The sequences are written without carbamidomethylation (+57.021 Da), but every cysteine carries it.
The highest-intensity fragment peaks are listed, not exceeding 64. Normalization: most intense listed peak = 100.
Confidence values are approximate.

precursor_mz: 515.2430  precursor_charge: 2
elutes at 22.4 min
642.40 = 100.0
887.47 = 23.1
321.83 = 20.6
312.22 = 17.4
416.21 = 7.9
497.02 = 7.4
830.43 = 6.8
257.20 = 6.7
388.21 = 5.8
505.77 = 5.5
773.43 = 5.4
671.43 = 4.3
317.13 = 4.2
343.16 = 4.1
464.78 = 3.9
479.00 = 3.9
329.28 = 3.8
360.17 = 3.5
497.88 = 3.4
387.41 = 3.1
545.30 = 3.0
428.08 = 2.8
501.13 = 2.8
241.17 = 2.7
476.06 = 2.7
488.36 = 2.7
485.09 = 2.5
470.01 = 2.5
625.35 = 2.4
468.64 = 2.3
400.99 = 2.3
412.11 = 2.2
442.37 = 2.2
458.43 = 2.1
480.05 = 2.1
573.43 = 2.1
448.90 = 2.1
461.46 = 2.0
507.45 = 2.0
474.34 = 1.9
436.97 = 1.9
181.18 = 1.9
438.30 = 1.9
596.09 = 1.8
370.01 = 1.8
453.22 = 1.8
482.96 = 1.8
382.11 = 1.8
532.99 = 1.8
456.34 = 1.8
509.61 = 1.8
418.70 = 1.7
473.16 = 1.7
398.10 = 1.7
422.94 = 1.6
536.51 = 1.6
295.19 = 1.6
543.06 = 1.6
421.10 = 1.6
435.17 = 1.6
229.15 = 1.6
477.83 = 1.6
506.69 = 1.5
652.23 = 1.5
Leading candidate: AAGGMPESPGR, probability 99%
Modifications: none | Calculated monoisotopic mass: 1028.4709 Da | Precursor mass error: +0.5 ppm | Bonds covered: 7 of 10 | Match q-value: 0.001 | Residues whose order the peaks leave open: P9-R11
Peak annotations:
* 257.20 = b4+
* 312.22 = y3-NH3+
* 321.83 = y6++
* 329.28 = y3+
* 388.21 = b5+
* 416.21 = y4+
* 545.30 = y5+
* 625.35 = y6-NH3+
* 642.40 = y6+
* 773.43 = y7+
* 830.43 = y8+
* 887.47 = y9+

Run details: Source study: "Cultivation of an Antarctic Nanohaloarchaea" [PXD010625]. The study cultivates the Antarctic nanohaloarchaeon Candidatus Nanohaloarchaeum antarcticus and shows it depends on the haloarchaeal host Halorubrum lacusprofundi. Proteomics of an enrichment co-culture rich in the nanohaloarchaeon assessed its metabolic pathways and the very large SPEARE protein. Protein from one culture was separated by gel electrophoresis into molecular-weight slices, and each slice was analysed. Sample details: run type: fraction series; organism: Candidatus Nanohaloarchaeum antarcticus with Halorubrum lacusprofundi (enrichment co-culture); material: cells (whole cell protein extract); extract: SDS-PAGE gel slice, in-gel trypsin digest; fraction: gel slice above 315 kDa. The protease here was trypsin. Spectra from Orbitrap Fusion Lumos. Fragment m/z values are accurate only to about 0.5.